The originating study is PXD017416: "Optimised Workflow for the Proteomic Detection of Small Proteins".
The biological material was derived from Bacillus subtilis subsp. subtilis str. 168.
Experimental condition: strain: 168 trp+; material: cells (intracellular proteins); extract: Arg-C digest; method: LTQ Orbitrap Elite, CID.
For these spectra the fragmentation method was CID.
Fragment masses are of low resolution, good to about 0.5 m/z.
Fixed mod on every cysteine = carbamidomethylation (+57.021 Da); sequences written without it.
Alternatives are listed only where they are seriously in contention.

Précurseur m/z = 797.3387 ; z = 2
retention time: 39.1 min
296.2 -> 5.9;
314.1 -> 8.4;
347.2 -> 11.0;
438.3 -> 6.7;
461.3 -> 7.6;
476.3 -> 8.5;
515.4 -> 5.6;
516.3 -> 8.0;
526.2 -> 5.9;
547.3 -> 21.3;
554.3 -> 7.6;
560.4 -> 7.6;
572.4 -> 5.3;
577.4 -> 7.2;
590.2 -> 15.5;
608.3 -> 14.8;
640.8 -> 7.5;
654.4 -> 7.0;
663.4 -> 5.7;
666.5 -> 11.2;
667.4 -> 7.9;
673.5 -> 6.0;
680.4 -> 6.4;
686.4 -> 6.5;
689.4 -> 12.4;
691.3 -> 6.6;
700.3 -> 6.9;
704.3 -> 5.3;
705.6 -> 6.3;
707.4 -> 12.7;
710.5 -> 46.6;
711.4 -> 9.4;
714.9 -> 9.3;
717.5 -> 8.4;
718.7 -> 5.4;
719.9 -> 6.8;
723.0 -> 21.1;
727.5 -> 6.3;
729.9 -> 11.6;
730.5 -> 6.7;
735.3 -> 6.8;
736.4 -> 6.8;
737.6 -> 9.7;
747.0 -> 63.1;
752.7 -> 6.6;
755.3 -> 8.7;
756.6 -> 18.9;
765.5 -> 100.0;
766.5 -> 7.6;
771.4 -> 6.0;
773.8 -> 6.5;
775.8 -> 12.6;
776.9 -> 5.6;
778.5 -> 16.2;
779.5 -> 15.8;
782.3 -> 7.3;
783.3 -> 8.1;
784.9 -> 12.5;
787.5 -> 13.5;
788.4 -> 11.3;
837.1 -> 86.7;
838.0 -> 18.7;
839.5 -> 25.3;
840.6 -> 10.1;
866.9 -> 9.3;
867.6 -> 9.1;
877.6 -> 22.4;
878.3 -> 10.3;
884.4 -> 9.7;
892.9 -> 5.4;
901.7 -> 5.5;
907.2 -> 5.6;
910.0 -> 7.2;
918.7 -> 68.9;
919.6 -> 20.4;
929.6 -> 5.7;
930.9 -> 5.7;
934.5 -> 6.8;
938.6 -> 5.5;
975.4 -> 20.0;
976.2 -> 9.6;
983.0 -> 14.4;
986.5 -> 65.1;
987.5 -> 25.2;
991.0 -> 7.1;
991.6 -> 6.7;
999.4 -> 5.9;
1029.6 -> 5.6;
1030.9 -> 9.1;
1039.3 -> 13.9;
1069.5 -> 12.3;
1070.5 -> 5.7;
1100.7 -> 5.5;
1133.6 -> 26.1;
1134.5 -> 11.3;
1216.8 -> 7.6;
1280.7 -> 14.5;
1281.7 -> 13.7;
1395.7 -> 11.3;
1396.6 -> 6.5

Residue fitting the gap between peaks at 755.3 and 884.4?
Delta = 129.1; match: glutamate (E) (residue mass 129.0).

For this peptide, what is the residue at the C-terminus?
Arginine (R).

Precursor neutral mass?
1592.663 Da; that is (m/z − 1.00728) times 2.

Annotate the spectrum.
m/z 296.2: b3-18
m/z 314.1: b3
m/z 347.2: y3
m/z 461.3: b4
m/z 476.3: y4
m/z 547.3: y5
m/z 590.2: b5-18
m/z 608.3: b5
m/z 710.5: y6
m/z 711.4: y6 isotope
m/z 747.0: y12^2
m/z 755.3: b6
m/z 839.5: y7
m/z 840.6: y7 isotope
m/z 884.4: b7
m/z 986.5: y8
m/z 987.5: y8 isotope
m/z 1029.6: b8-18
m/z 1133.6: y9
m/z 1134.5: y9 isotope
m/z 1280.7: y10
m/z 1281.7: y10 isotope
m/z 1395.7: y11
m/z 1396.6: y11 isotope

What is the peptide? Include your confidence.
* TPDFM[Oxidation]FEYAETAR | 0.99

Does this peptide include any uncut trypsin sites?
No.

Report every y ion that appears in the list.
y3, y4, y5, y6, y7, y8, y9, y10, y11 and y12.

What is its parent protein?
N5-carboxyaminoimidazole ribonucleotide mutase (purE, P12044), residues 42 to 54.

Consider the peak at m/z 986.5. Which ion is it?
m/z 986.5 represents y8, namely the last 8 residues (FEYAETAR), charge 1+.